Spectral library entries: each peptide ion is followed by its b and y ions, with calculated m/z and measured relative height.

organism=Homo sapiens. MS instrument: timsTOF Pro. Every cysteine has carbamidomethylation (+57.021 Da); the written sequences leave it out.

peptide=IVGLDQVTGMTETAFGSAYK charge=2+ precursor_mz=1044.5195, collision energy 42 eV
213.1598;35 = b_2
270.1812;25 = b_3
381.2133;10 = y_3
468.2453;26 = y_4
498.2922;27 = b_5
525.2667;25 = y_5
626.3508;24 = b_6
672.3351;23 = y_6
725.4192;100 = b_7
743.3723;8 = y_7
826.4669;23 = b_8
844.4199;8 = y_8
883.4883;36 = b_9
973.4625;29 = y_9
1014.5289;12 = b_10
1074.5103;12 = y_10
1262.5721;15 = y_12
1345.6667;8 = b_13
1363.6199;27 = y_13
1462.6882;3 = y_14

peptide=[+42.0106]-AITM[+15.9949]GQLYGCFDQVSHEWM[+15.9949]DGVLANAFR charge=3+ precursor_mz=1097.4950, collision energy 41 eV
507.2674;100 = y_4
993.4710;74 = b_9
1091.4720;80 = b_18^2
1109.5408;66 = y_10

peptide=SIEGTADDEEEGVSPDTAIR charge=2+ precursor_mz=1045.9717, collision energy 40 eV
288.2030;78 = y_2
330.1660;71 = b_3
359.2401;100 = y_3
460.2878;79 = y_4
488.2351;65 = b_5
559.2722;83 = b_6
672.3675;52 = y_6
674.2991;89 = b_7
759.3995;76 = y_7
789.3261;71 = b_8
915.4894;60 = y_9
918.3687;66 = b_9
1044.5320;33 = y_10
1047.4113;42 = b_10
1173.5746;41 = y_11
1176.4539;95 = b_11
1233.4753;10 = b_12
1332.5437;60 = b_13
1419.5758;58 = b_14

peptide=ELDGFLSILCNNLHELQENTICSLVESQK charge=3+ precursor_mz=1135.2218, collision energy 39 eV
358.1609;76 = b_3
362.2034;14 = y_3
415.1823;87 = b_4
491.2460;39 = y_4
562.2507;36 = b_5
590.3144;28 = y_5
675.3348;33 = b_6
768.3721;45 = y_13^2
790.4305;30 = y_7
875.4509;67 = b_8
950.4612;100 = y_8
998.9935;77 = b_17^2
1063.5148;92 = b_18^2
1071.5284;90 = y_18^2
1120.5363;62 = b_19^2
1227.6022;23 = b_21^2
1265.1072;59 = y_21^2

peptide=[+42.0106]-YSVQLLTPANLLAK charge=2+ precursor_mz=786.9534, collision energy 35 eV
218.1499;72 = y_2
331.2340;43 = y_3
444.3181;41 = y_4
558.3610;100 = y_5
633.3243;63 = b_5
1129.5887;43 = b_10
1242.6729;19 = b_11

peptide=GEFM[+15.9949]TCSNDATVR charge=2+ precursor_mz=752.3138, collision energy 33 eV
446.2722;100 = y_4
675.3420;46 = y_6
762.3741;89 = y_7
922.4047;64 = y_8
1170.4878;49 = y_10

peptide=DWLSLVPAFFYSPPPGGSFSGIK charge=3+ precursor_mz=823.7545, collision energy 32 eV
425.2269;86 = y_9^2
522.2797;96 = y_11^2
752.3937;82 = y_8
794.3958;87 = y_15^2
882.4720;17 = b_8
927.9749;100 = y_18^2
1043.5520;86 = y_11

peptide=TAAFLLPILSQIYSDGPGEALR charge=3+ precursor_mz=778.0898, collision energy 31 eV
244.1292;59 = b_3
350.1928;50 = y_7^2
359.2401;100 = y_3
391.1976;50 = b_4
407.7063;59 = y_8^2
451.2223;12 = y_9^2
488.2827;56 = y_4
504.2816;37 = b_5
532.7540;41 = y_10^2
545.3042;29 = y_5
589.2960;44 = y_11^2
617.3657;47 = b_6
642.3569;34 = y_6
699.3784;21 = y_7
714.4185;51 = b_7
814.4053;47 = y_8
827.5026;12 = b_8
858.4518;34 = y_16^2
901.4374;60 = y_9
914.9938;44 = y_17^2
940.5866;19 = b_9
1064.5007;69 = y_10
1268.7612;21 = b_12
1518.8567;26 = b_14

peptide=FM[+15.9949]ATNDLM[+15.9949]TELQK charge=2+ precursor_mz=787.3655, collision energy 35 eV
295.1111;77 = b_2
366.1482;100 = b_3
467.1959;33 = b_4
581.2388;81 = b_5
618.3457;49 = y_5
878.4652;62 = y_7
993.4921;42 = y_8
1107.5350;58 = y_9
1279.6199;46 = y_11

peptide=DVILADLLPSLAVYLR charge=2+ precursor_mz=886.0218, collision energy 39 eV
328.1867;58 = b_3
451.2664;46 = y_3
512.3079;99 = b_5
627.3348;38 = b_6
740.4189;16 = b_7
918.5407;100 = y_8
1031.6248;45 = y_9
1259.7358;38 = y_11

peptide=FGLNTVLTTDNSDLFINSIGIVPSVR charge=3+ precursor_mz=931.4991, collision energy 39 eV
361.2194;3 = y_3
432.2242;15 = b_4
458.2722;34 = y_4
533.2719;15 = b_5
557.3406;16 = y_5
577.8482;33 = y_11^2
632.3402;36 = b_6
651.3824;20 = y_12^2
670.4246;23 = y_6
727.4461;100 = y_7
745.4243;34 = b_7
840.5302;40 = y_8
846.4720;10 = b_8
927.5622;19 = y_9
947.5197;27 = b_9
1024.5366;2 = y_19^2
1041.6051;21 = y_10
1062.5466;13 = b_10
1154.6892;4 = y_11
1263.6216;12 = b_12
1378.6486;15 = b_13
1491.7325;5 = b_14